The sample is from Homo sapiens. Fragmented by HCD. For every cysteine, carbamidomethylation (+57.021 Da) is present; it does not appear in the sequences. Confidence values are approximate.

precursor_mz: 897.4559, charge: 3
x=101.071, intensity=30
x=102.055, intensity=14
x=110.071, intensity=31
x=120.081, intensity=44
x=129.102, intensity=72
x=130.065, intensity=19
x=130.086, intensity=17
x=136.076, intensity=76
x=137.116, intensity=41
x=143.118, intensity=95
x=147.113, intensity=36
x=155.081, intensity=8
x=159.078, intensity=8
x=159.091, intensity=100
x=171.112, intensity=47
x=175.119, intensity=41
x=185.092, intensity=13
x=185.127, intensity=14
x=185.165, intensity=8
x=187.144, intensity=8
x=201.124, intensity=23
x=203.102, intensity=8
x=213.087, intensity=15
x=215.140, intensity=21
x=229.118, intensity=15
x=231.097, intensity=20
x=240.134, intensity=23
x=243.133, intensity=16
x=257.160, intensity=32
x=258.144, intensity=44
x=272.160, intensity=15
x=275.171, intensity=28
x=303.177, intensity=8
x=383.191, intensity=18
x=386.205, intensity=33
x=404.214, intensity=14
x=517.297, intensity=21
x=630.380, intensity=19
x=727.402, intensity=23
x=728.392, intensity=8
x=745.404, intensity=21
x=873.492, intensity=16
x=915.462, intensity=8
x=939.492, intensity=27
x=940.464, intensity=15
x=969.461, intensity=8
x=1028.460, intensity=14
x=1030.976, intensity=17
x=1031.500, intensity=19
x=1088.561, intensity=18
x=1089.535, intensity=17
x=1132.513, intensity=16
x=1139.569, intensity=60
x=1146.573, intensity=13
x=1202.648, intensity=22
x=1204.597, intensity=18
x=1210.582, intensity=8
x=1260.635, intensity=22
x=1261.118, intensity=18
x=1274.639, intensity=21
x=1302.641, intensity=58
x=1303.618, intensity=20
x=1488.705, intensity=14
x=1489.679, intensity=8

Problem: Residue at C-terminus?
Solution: Residue: lysine (K).

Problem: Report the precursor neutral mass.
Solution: 2689.346 Da. Working: subtract the proton mass 1.00728 from the m/z, then multiply by 3.

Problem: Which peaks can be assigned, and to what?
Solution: y1 +K = 147.113, y2 +Q = 275.171, y3 +E = 404.214, y4 +L = 517.297, y5 +L = 630.380, y6 +D = 745.404, y7 +K = 873.492, y10 +NSQ = 1202.648, y21^2+ = 1260.635, b2 +AV = 171.112, b3 +T = 272.160, b7 = 727.402, b9 +PD = 939.492, b11 +AE = 1139.569, b12 +Y = 1302.641, b13 +W = 1488.705, b18^2+ = 1030.976, y1-H2O = 129.102, y1-NH3 = 130.086, y2-H2O = 257.160, y2-NH3 = 258.144, y3-H2O = 386.205, y6-NH3 = 728.392, b4-H2O = 383.191, a2 = 143.118, a12 = 1274.639, int(PD-CO) = 185.092, int(VT) = 201.124, int(TE-CO) = 203.102, int(PD) = 213.087, int(EL-CO) = 215.140, int(DL) = 229.118, int(TE) = 231.097, int(EL) = 243.133, imm Q = 101.071, imm E = 102.055, imm Y = 136.076, imm W = 159.091

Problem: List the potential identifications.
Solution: AVTELGRPDAEYWNSQKDLLEQK
Match confidence: almost certain
Close rivals: nothing close

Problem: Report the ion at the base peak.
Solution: The peak at m/z 159.091 belongs to imm W, i.e. the immonium ion of tryptophan.

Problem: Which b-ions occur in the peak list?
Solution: b2, b3, b7, b9, b11, b12, b13 and b18.

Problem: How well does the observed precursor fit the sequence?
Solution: Compared with the calculated m/z (897.4522), the error amounts to +4.1 ppm.